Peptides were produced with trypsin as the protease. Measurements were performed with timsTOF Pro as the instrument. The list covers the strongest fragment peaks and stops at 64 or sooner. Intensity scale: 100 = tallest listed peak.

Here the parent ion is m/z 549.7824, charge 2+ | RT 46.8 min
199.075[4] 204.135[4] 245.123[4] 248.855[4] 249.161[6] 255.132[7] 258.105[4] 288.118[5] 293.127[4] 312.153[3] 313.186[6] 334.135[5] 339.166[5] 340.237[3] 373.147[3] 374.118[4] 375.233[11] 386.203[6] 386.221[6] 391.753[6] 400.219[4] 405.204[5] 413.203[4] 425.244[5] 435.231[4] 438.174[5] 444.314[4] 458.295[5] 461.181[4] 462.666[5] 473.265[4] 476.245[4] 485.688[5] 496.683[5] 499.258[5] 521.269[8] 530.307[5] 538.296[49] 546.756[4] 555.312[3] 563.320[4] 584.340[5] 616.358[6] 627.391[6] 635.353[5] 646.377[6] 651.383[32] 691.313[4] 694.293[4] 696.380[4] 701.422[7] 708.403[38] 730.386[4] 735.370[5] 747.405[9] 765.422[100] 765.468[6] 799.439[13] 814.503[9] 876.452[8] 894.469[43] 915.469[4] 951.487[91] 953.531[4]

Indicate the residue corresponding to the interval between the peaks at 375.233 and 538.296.
The residue matching the gap of 163.063 is tyrosine (Y), residue mass 163.063.

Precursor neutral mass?
1097.550 Da. Working: subtract the proton mass 1.00728 from the m/z, then multiply by 2.

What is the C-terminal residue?
R = arginine.

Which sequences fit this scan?
* FGEGGLYLSR | 99%

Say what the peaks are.
y2-NH3 245.123
b3 334.135
b4-H2O 373.147
y3 375.233
y9++ 476.245
y4-NH3 521.269
y4 538.296
y5 651.383
y6 708.403
y7-H2O 747.405
y7 765.422
y8-H2O 876.452
y8 894.469
y9 951.487